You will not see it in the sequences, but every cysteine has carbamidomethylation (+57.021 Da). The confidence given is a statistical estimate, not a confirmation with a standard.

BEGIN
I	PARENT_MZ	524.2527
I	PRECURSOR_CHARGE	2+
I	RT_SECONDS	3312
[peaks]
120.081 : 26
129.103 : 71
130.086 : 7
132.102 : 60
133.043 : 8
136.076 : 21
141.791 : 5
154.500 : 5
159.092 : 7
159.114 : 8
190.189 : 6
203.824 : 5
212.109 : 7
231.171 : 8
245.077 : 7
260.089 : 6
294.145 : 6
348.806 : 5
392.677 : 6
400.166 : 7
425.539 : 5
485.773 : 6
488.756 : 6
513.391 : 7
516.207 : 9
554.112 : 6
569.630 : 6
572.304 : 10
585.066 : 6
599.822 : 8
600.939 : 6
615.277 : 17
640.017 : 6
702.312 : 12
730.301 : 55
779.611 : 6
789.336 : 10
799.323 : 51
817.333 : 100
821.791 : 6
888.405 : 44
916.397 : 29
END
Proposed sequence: DERDVDSVL
Conf.: confident
Formula: C42H70N12O19 | Error: +2.7 ppm | Share of listed intensity explained: 59% | Source protein: Nuclear pore complex protein Nup133 (LOC113492995, A0A7E5VE26) | Protein positions: 522-530 | Neutral mass: 1046.491 Da
Peak annotations: 132.102 -> y1; 231.171 -> y2; 245.077 -> b2; 400.166 -> b7-H2O^2; 516.207 -> b4; 615.277 -> b5; 702.312 -> a6; 730.301 -> b6; 789.336 -> a7; 799.323 -> b7-H2O; 817.333 -> b7; 888.405 -> a8; 916.397 -> b8

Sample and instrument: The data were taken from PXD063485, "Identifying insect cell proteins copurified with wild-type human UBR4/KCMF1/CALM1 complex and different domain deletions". The sample material stems from Trichoplusia ni. Sample details: strain: High Five cells; material: purified recombinant human UBR4/KCMF1/CALM1 complex with copurified insect proteins; extract: HisTrap affinity and size-exclusion purification. Proteins were digested with Asp-N. Acquired on Orbitrap Exploris 480 with HCD.